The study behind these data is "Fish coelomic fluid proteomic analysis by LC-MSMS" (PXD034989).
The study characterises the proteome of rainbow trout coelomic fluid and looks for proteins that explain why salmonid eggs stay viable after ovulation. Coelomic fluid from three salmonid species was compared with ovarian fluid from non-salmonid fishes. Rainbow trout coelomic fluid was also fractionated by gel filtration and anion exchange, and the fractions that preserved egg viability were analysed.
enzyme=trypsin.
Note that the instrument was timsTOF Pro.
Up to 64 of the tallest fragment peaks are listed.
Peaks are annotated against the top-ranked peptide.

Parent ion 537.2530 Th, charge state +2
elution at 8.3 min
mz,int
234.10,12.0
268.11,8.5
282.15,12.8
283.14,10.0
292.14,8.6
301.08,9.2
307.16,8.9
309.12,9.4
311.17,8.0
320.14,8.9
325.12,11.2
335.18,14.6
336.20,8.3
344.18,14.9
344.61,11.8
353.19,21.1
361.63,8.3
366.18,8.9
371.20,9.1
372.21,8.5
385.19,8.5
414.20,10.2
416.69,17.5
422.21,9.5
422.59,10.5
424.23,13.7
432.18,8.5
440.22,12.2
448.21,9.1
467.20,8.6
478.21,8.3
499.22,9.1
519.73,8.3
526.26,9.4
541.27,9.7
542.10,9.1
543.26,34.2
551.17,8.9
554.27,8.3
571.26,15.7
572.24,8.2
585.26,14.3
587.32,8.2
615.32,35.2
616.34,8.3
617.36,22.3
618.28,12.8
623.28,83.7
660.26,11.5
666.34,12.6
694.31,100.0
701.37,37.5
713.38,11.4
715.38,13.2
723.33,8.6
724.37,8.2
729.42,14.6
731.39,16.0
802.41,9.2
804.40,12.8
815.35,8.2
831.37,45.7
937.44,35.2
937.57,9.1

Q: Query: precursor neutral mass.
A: Take the m/z, subtract 1.00728, multiply what remains by 2, and you get 1072.491 Da.

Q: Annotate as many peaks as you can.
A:
623.28  y5
694.31  y6
831.37  y7
335.18  b6 2+

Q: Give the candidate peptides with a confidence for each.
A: {"IEHAFADDR": "90%"}

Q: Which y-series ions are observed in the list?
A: y5, y6 and y7.